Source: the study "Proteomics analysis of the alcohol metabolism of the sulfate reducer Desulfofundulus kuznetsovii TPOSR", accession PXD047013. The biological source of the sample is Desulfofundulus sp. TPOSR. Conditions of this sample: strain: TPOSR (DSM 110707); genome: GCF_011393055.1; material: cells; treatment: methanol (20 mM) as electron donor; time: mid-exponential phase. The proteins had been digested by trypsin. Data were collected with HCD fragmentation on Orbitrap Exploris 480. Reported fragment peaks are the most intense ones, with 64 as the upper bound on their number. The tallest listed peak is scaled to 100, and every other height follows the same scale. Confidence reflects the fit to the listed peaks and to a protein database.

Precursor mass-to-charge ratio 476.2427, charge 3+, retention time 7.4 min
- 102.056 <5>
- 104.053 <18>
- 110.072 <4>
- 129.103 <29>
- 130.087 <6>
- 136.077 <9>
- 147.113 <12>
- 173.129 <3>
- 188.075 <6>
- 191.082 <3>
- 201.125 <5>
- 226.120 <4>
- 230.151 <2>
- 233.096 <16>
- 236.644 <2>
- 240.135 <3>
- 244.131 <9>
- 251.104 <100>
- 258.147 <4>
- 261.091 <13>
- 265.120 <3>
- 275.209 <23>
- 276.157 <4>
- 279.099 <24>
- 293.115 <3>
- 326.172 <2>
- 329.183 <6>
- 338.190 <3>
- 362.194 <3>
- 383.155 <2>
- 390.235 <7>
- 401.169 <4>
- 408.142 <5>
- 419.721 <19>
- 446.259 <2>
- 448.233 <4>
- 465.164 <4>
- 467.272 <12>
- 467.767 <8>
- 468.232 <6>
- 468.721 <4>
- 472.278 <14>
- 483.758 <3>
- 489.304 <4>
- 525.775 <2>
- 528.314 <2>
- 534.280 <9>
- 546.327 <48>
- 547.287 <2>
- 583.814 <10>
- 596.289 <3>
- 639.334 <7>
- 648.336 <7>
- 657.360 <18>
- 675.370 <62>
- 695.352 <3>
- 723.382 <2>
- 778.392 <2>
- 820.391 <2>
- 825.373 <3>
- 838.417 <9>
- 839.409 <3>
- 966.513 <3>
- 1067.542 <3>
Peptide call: MEVTKDNHPVEK
Match probability: 99%
Mods: none
Molecular formula: C60H99N17O21S
Monoisotopic mass: 1425.6922 Da
Error: +9.8 ppm
Matched intensity: 31%
Precursor neutral mass: 1425.706 Da
Explained peaks:
- 102.056 <5> (E immonium)
- 104.053 <18> (M immonium)
- 110.072 <4> (H immonium)
- 129.103 <29> (y1-H2O)
- 130.087 <6> (y1-NH3)
- 136.077 <9> (none)
- 147.113 <12> (y1)
- 173.129 <3> (none)
- 188.075 <6> (none)
- 191.082 <3> (none)
- 201.125 <5> (none)
- 226.120 <4> (none)
- 230.151 <2> (none)
- 233.096 <16> (a2)
- 236.644 <2> (y4++)
- 240.135 <3> (none)
- 244.131 <9> (none)
- 251.104 <100> (none)
- 258.147 <4> (y2-H2O)
- 261.091 <13> (b2)
- 265.120 <3> (none)
- 275.209 <23> (none)
- 276.157 <4> (y2)
- 279.099 <24> (none)
- 293.115 <3> (none)
- 326.172 <2> (int PVE)
- 329.183 <6> (none)
- 338.190 <3> (none)
- 362.194 <3> (y6++)
- 383.155 <2> (none)
- 390.235 <7> (none)
- 401.169 <4> (none)
- 408.142 <5> (none)
- 419.721 <19> (none)
- 446.259 <2> (none)
- 448.233 <4> (int NHPV)
- 465.164 <4> (none)
- 467.272 <12> (none)
- 467.767 <8> (none)
- 468.232 <6> (none)
- 468.721 <4> (none)
- 472.278 <14> (y4)
- 483.758 <3> (y8++)
- 489.304 <4> (none)
- 525.775 <2> (none)
- 528.314 <2> (none)
- 534.280 <9> (y9++)
- 546.327 <48> (none)
- 547.287 <2> (none)
- 583.814 <10> (y10++)
- 596.289 <3> (none)
- 639.334 <7> (y11-H2O++)
- 648.336 <7> (y11++)
- 657.360 <18> (none)
- 675.370 <62> (none)
- 695.352 <3> (none)
- 723.382 <2> (y6)
- 778.392 <2> (none)
- 820.391 <2> (y7-H2O)
- 825.373 <3> (none)
- 838.417 <9> (y7)
- 839.409 <3> (none)
- 966.513 <3> (y8)
- 1067.542 <3> (y9)